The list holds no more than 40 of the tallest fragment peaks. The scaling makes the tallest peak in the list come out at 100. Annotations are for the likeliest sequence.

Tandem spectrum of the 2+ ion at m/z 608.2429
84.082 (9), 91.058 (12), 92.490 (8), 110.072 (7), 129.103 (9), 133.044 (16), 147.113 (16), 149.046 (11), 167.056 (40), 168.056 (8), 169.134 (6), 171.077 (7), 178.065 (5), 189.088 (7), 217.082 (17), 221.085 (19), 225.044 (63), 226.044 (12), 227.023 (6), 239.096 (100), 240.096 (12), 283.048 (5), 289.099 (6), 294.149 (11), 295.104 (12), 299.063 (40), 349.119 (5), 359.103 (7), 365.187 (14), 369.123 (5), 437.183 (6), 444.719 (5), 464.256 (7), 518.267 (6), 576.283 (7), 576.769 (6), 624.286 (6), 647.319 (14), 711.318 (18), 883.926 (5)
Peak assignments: 711.318 y6 | 217.082 b2 | 133.044 immonium C(cam) | 147.113 y1 | 647.319 y6-CH4SO | 365.187 y3 | 294.149 y2 | 84.082 immonium K-NH3 | 129.103 y1-H2O | 464.256 y4 | 189.088 a2 | 359.103 b3-H2O | 624.286 y5 | 349.119 a3
Putative peptide: TDC[+57.0215]QSC[+57.0215]VAM[+15.9949]K 99%
Modifications: carbamidomethylation on C3, carbamidomethylation on C6 and oxidation on M9 | Formula: C45H78N14O19S3 | Theoretical neutral mass: 1214.4730 Da | Precursor mass error: -1.4 ppm | Source protein: Plexin b2a, tandem duplicate 1 (PLXNB2, A0A671Y1Q8) | Residues: 493-502 | Protein's organism: Sparus aurata | Precursor neutral mass: 1214.471 Da

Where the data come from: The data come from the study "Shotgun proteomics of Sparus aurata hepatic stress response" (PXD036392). Sample origin: Sparus aurata. Conditions of this sample: material: liver; trial: net handling; time: 45 days. The proteins were cleaved with trypsin. Spectra from Q Exactive.